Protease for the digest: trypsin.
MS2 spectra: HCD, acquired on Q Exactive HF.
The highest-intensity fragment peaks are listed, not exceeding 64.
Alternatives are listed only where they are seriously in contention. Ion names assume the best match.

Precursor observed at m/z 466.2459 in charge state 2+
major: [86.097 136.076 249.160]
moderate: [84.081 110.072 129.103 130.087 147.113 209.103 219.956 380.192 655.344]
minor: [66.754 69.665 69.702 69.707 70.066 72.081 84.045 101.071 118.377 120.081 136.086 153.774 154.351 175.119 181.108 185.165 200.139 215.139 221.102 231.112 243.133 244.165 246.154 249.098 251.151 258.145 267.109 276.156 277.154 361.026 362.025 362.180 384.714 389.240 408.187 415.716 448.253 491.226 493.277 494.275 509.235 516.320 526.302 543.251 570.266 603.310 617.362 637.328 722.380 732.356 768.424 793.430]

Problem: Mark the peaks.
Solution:
84.045,imm E-H2O
84.081,imm K-NH3
86.097,imm L/I
110.072,imm H
129.103,y_1-H2O
130.087,y_1-NH3
136.076,imm Y
147.113,y_1
215.139,internal LE-CO
243.133,internal LE
249.098,internal EH-H2O
249.160,a_2
251.151,internal HL
258.145,y_2-H2O
267.109,internal EH
276.156,y_2
277.154,b_2
362.180,internal LEH-H2O
380.192,internal LEH
384.714,y_6 2+
389.240,y_3
493.277,internal LEHL
509.235,internal EHLE
526.302,y_4
543.251,b_4
637.328,y_5-H2O
655.344,y_5
768.424,y_6

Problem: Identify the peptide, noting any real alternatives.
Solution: YLEHLEK
ID confidence: confident, 99%

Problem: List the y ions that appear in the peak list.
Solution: y1, y2, y3, y4, y5 and y6.

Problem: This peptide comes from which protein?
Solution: Heme oxygenase (Ho, Q9VGJ9), residues 118 to 124.

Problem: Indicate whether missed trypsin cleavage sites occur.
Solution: No.